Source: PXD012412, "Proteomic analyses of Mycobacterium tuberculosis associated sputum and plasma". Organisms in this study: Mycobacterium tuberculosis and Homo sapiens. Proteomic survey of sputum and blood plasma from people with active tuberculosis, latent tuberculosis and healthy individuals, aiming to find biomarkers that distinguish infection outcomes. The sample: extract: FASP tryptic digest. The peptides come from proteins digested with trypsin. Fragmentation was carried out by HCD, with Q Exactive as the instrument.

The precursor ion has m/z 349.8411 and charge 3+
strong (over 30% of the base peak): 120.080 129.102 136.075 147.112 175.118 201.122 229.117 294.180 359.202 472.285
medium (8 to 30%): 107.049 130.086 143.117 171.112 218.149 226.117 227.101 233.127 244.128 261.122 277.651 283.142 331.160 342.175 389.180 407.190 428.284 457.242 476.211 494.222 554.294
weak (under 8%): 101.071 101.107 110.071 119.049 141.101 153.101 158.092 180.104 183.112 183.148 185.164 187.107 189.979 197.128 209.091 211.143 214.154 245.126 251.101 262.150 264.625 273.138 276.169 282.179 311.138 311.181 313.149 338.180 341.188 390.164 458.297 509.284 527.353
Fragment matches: 147.11 -> y1; 294.18 -> y2; 457.24 -> y3; 554.29 -> y4; 277.65 -> y4++; 244.13 -> b2; 407.19 -> b3; 494.22 -> b4; 129.10 -> y1-H2O; 130.09 -> y1-NH3; 276.17 -> y2-H2O; 226.12 -> b2-H2O; 227.10 -> b2-NH3; 389.18 -> b3-H2O; 390.16 -> b3-NH3; 476.21 -> b4-H2O; 101.11 -> a1; 120.08 -> imm F; 136.08 -> imm Y
Sequence: KDYSPYFK [0.99]
Mods: none; Cleavages seen: 6 of 7; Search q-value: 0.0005; Specificity: one end was not made by the enzyme; Stretches of unproven order: K1-D2